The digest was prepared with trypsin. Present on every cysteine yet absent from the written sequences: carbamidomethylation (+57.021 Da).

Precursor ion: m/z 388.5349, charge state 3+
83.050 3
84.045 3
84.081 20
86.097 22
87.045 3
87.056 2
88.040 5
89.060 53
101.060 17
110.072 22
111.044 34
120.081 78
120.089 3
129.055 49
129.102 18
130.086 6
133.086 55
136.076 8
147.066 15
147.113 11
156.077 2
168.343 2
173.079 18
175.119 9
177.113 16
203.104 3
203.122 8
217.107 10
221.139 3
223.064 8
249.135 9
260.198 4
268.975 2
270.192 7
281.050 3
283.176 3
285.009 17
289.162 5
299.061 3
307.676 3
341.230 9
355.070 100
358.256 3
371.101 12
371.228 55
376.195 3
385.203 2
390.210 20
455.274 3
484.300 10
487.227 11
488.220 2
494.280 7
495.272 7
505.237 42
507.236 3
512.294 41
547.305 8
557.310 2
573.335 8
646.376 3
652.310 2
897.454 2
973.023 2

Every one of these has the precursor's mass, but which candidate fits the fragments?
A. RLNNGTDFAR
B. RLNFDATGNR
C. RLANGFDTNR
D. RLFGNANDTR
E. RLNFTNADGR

Candidate C. Matched b and y ions: 2 for A, 3 for B, 9 for C, 3 for D and 2 for E.

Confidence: very strong
Annotation: 175.119: y1; 289.162: y2; 390.210: y3; 505.237: y4; 652.310: y5; 270.192: b2; 341.230: b3; 455.274: b4; 512.294: b5; 487.227: y4-H2O; 494.280: b5-H2O; 495.272: b5-NH3; 484.300: a5; 86.097: L/I immonium; 87.056: N immonium; 88.040: D immonium; 120.081: F immonium